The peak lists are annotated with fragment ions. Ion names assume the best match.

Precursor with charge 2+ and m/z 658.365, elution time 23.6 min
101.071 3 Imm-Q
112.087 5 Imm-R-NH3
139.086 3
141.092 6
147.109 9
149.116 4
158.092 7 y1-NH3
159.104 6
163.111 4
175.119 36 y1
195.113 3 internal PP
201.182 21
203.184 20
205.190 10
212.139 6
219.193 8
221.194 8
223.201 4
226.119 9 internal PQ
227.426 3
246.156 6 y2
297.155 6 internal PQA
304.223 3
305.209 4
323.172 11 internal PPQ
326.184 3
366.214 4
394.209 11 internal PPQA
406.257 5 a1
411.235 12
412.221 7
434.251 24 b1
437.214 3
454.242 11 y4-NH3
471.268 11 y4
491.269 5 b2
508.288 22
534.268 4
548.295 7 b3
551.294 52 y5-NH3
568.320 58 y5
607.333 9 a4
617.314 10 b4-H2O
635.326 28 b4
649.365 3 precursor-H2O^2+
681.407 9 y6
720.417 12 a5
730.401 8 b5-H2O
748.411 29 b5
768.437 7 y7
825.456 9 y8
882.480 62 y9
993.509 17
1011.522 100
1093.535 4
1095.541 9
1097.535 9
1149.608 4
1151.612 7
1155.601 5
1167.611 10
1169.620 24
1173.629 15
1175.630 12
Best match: (itraq8)-EGGSLPPQAR [very strong, 99%]
Molecular formula: C49[13C]7H94N17[15N]O18
Matched intensity: 54%
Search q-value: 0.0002

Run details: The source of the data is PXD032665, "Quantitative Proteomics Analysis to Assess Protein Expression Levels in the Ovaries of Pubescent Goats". Derived from Capra hircus. Experimental condition: strain: Anhui white goat; material: ovary; itraq mix: prepubertal and pubertal ovaries. Proteolysis: trypsin. MS used: Q Exactive HF.